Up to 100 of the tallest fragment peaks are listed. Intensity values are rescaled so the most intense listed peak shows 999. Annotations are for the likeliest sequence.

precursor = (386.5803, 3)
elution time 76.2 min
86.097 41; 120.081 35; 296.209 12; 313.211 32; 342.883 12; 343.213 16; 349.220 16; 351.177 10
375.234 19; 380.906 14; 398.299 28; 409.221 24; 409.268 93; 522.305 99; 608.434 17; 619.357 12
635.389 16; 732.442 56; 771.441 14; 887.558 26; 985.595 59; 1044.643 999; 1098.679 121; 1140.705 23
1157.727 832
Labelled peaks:
y3: 375.234
y4: 522.305
y5: 635.389
y6: 732.442
b2: 313.211
b3-NH3: 409.268
a3: 398.299
prec-NH3(3+): 380.906
prec: 1157.727
L/I immonium: 86.097
F immonium: 120.081
Interpretation: RRLPIFSRL
Chance of being right: 0.99
Lower-ranked matches: -
PTMs: none
Chemical formula: C53H92N18O11
Precursor error: -0.2 ppm
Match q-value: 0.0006
Neutral mass: 1156.719 Da

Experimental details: The biological material was derived from Homo sapiens. Tumor homogenized in CHAPS lysis buffer; MHC class I peptides immunoprecipitated with W6/32 antibody beads, dried; nano-LC C18 56-min gradient on Q Exactive HF, data-dependent top-20 MS/MS. Sample conditions: material: ovarian tumor tissue; clinical group: high-grade serous ovarian carcinoma; extract: MHC class I immunoprecipitated peptides (W6/32). Peptides analyzed as is, no protease digest. Data acquired on Q Exactive HF.